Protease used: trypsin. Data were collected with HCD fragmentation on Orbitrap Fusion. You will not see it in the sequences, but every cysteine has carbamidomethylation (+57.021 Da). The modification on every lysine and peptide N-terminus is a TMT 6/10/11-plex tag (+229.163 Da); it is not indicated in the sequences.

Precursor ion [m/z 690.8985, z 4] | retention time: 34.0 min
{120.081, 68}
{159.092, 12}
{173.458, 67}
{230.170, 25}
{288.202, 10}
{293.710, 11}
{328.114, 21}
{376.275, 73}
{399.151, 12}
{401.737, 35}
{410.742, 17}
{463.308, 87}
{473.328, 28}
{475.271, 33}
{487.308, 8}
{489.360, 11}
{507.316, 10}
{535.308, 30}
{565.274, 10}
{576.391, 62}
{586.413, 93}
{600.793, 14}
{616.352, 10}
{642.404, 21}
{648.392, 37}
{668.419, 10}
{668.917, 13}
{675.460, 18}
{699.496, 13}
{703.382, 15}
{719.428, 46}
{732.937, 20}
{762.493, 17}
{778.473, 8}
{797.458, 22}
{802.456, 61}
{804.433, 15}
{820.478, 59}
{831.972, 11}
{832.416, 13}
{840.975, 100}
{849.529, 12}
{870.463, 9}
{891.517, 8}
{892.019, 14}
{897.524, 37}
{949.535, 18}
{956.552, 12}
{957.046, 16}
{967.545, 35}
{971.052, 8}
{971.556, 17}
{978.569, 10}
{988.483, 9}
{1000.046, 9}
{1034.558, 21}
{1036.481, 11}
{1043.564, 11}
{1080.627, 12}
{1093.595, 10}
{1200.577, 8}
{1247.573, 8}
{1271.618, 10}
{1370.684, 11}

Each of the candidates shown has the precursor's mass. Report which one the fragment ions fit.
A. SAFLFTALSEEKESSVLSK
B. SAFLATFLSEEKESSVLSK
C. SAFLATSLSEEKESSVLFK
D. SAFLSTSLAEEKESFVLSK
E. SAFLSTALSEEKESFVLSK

It is B, SAFLATFLSEEKESSVLSK.

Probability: 99%
Ions assigned: 120.081 is immonium F, 230.170 is intact tag, 376.275 is y1, 463.308 is y2, 487.308 is EK internal, 507.316 is a3, 535.308 is b3, 576.391 is y3, 616.352 is EEK internal, 648.392 is b4, 668.419 is y8 2+, 668.917 is y8 2+ 13C, 675.460 is y4, 703.382 is SEEK internal, 719.428 is b5, 732.937 is y9 2+, 762.493 is y5, 797.458 is y10 2+, 820.478 is b6, 831.972 is y11-H2O 2+, 840.975 is y11 2+, 849.529 is y6, 897.524 is y12 2+, 949.535 is b7-H2O, 967.545 is b7, 971.052 is y13 2+, 971.556 is y13 2+ 13C, 978.569 is y7, 1000.046 is b14 2+, 1034.558 is b15-H2O 2+, 1043.564 is b15 2+, 1080.627 is b8